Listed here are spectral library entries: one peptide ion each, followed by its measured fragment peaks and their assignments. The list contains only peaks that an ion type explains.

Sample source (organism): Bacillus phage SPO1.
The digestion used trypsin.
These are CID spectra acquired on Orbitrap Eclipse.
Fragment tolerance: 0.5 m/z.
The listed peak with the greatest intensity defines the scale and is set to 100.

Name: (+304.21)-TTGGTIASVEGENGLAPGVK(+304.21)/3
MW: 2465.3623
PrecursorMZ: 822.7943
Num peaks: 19
352.82 6 y4^2
451.16 14 y1
452.08 4 y1 isotope
704.20 66 y4 or b12^2
761.04 2 b13^2
775.29 12 y5
776.27 5 y5 isotope
790.16 29 b14^2
835.14 3 b6
836.13 1 b6 isotope
846.57 31 b15^2
872.96 11 y15^2 or b16-H2O^2
882.09 100 b16^2
906.29 3 b7
907.25 1 b7 isotope
1008.48 12 b19^2
1092.31 3 b9
1093.35 2 b9 isotope
1221.37 2 b10
How sure: high

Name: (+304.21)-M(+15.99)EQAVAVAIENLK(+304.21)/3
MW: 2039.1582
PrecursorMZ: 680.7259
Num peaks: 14
451.16 50 y1
475.54 7 b6^2
525.46 20 b7^2
560.88 47 b8^2
564.19 7 y2
565.18 3 y2 isotope
617.45 40 b9^2
790.19 6 y4-NH3
795.62 100 b12^2
807.21 5 y4
808.22 3 y4 isotope
920.35 2 y5
950.39 3 b6
1049.23 4 b7
How sure: high

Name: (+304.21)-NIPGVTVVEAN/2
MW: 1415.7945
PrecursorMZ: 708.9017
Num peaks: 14
333.08 22 y3
432.03 20 y4
531.00 9 y5
532.21 100 b2
632.08 21 y6
699.82 11 parent-H2O^2
785.21 34 b5
786.25 7 b5 isotope
885.16 55 y9
985.33 46 b7
986.48 8 b7 isotope
1084.53 64 b8
1213.35 16 b9
1214.29 5 b9 isotope
How sure: high

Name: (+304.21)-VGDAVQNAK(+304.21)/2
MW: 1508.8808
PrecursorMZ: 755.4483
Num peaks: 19
376.14 12 a1
404.11 43 b1
451.26 42 y1
452.11 10 y1 isotope
522.11 28 y2
548.08 8 a3
576.15 95 b3
577.17 7 b3 isotope
636.20 24 y3
647.10 21 b4
728.25 11 b5-H2O
746.56 100 parent-H2O^2
764.07 7 y4
863.40 16 y5
874.22 20 b6
934.49 91 y6
1049.26 8 y7
1059.35 31 b8
1106.45 53 y8
How sure: high

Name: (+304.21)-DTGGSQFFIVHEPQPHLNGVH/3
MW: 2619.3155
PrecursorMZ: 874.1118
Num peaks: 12
629.43 9 b9^2
632.90 9 y11^2
732.50 10 b17^3
747.31 21 b11^2
789.43 25 b19^3
812.18 100 b12^2
822.55 58 b20^3
924.76 20 b14^2
998.15 32 y9
1098.37 13 b17^2
1155.39 10 b18^2
1233.52 44 b20^2
How sure: high